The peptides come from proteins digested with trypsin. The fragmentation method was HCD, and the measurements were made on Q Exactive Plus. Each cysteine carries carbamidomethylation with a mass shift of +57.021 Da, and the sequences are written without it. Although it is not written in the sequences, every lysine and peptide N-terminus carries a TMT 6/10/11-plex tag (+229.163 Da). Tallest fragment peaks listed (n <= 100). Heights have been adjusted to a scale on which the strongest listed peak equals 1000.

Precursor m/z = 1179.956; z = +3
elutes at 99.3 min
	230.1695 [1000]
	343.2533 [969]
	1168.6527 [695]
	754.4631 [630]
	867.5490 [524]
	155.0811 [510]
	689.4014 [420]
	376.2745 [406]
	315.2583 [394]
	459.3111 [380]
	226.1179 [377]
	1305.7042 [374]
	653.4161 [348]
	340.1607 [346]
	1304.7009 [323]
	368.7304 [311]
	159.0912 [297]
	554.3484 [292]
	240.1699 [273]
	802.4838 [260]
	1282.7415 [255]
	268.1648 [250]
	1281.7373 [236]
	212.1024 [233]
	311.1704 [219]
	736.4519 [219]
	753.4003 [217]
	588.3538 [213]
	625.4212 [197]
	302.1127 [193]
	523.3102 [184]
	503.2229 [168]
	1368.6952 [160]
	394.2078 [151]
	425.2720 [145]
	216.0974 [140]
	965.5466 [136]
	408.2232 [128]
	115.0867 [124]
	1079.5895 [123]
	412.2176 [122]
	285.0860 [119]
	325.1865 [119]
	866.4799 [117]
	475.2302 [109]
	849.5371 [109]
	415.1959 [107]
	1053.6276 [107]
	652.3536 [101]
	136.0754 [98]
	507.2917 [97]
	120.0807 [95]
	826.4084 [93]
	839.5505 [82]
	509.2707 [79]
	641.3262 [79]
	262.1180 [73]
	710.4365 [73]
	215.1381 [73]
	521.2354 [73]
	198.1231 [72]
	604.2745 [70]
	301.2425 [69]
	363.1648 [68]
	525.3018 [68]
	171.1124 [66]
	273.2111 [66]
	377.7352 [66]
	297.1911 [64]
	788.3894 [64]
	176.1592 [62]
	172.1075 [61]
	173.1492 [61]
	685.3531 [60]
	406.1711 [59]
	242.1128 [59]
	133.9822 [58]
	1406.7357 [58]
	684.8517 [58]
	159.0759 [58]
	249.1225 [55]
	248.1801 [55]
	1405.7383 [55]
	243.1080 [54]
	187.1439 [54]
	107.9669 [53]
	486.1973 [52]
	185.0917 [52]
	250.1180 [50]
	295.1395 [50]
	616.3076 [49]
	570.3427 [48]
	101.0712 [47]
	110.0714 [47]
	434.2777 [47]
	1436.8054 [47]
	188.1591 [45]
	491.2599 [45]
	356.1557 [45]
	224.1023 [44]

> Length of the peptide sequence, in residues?
27 residues in total.

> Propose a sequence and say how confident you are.
LPNVTIWDLPGIGTTNFTPQNYLTEM(+15.99)K
Estimated confidence: 0.99

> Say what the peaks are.
230.17 [cleaved tag] | 343.25 [b1] | 1168.65 [b8] | 754.46 [b5] | 867.55 [b6] | 689.40 [y4-CH4SO] | 376.27 [y1] | 315.26 [a1] | 459.31 [y2-CH4SO] | 1305.70 [y9-CH4SO M+1] | 653.42 [b4] | 340.16 [internal PQN] | 1304.70 [y9-CH4SO] | 159.09 [immonium W] | 554.35 [b3] | 802.48 [y5-CH4SO] | 1282.74 [b9 M+1] | 268.16 [internal LPG] | 1281.74 [b9] | 311.17 [internal PNV] | 736.45 [b5-H2O] | 753.40 [y4] | 588.35 [y3-CH4SO] | 625.42 [a4] | 523.31 [y2] | 503.22 [internal PQNY] | 1368.70 [y9] | 965.55 [y6-CH4SO] | 1079.59 [y7-CH4SO] | 412.22 [internal PNVT] | 325.19 [internal PGIG] | 866.48 [y5] | 849.54 [b6-H2O] | 415.20 [internal IWD] | 1053.63 [b7] | 652.35 [y3] | 136.08 [immonium Y] | 120.08 [immonium F] | 839.55 [a6] | 363.16 [internal TNF] | 525.30 [internal PNVTI] | 685.35 [y9^2 M+1] | 406.17 [internal QNY] | 684.85 [y9^2] | 616.31 [internal PQNYL] | 101.07 [immonium Q]

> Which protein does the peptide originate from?
T-cell-specific guanine nucleotide triphosphate-binding protein 1 (Tgtp1, Q62293), residues 106 to 132.

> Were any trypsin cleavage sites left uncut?
The peptide contains none.

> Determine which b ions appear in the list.
b1, b3, b4, b5, b6, b7, b8 and b9.